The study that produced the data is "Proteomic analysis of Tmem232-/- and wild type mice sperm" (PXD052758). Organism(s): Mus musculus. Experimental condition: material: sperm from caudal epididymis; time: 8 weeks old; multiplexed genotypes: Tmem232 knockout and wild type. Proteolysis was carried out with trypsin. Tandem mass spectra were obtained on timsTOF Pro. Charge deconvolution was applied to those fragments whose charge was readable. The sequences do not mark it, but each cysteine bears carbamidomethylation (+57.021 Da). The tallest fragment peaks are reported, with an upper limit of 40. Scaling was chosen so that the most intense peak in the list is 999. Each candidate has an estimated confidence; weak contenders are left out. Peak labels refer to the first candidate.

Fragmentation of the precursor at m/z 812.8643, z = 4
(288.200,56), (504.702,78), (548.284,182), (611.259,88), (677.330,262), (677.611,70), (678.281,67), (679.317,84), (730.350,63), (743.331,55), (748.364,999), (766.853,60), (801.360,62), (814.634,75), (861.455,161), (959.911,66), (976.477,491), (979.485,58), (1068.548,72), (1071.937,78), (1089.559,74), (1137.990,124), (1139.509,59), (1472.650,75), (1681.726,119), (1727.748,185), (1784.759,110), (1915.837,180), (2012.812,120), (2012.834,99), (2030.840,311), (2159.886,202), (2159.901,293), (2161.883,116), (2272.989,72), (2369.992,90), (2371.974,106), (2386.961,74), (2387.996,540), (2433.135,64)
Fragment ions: 288.20 y2 +LR | 548.28 y4 +ME | 677.33 y5 +E | 748.36 y6 +A | 861.46 y7 +L | 976.48 y8 +D | 1089.56 y9 +I | 1139.51 b11 | 1727.75 b16 | 1784.76 b17 +G | 1915.84 b18 +M | 2030.84 b19 +D | 677.61 b19^3+ | 2159.89 b20 +E | 2272.99 b21 +I | 2388.00 b22 +D | 730.35 y6-H2O | 504.70 b10-H2O^2+ | 2012.83 b19-H2O | 1071.94 b20-NH3^2+ | 2369.99 b22-H2O
Likeliest peptide: EAGHGSDKEDISRDTEGMDEIDLAEMELR
Conf.: fairly confident
Mods: none
Chemical formula: C130H210N38O55S2
Mass error: +1.1 ppm
Share of listed intensity explained: 71%
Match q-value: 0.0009
Protein match: Plasma membrane calcium-transporting ATPase 4 (Atp2b4, Q6Q477)
Position in protein: 1060-1088
Measured neutral mass: 3247.428 Da
Stretches of unproven order: E1-I11, S12-E16, M26-E27, L28-R29